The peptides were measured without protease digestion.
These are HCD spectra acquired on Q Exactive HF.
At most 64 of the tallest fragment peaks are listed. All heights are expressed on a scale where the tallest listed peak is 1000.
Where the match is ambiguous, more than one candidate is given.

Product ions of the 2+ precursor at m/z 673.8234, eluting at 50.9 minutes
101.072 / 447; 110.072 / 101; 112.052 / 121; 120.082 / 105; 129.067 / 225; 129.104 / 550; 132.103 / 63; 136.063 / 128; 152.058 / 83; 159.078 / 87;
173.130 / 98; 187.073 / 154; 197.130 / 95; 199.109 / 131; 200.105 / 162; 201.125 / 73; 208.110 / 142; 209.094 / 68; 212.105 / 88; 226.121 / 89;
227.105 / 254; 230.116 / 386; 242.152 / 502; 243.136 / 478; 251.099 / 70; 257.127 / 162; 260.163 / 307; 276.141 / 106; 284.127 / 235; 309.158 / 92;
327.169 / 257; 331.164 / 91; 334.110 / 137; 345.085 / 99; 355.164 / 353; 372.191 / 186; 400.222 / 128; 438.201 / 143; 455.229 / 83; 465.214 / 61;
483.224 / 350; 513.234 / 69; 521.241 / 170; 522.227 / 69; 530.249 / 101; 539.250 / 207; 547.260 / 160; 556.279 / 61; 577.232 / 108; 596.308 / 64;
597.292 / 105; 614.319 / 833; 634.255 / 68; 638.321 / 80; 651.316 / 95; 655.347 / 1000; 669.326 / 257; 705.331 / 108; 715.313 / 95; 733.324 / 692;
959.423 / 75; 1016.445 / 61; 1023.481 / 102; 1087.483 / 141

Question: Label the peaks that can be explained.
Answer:
ion	m/z
Q immonium	101.072
y1	132.103
a2	159.078
b2	187.073
y2-H2O	242.152
y2-NH3	243.136
GAQ internal	257.127
y2	260.163
PEG internal	284.127
b3	334.110
PEGA internal	355.164
KDGV internal	400.222
PEGAQ internal	483.224
b5-CH4SO	513.234
b5	577.232
y6-H2O	596.308
y6-NH3	597.292
y6	614.319
b6	634.255
b7-CH4SO	669.326
a7	705.331
b7-H2O	715.313
b7	733.324
b9	959.423
b10	1016.445
b11-CH4SO	1023.481
b11	1087.483

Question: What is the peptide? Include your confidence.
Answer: GEM(+15.99)KDGVPEGAQL
Match confidence: almost certain

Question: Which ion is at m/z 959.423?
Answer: The peak at m/z 959.423 is assigned to b9, which represents the first 9 residues (GEMKDGVPE), charge 1+.

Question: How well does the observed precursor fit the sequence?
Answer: Calc. m/z 673.8165, error +10.3 ppm.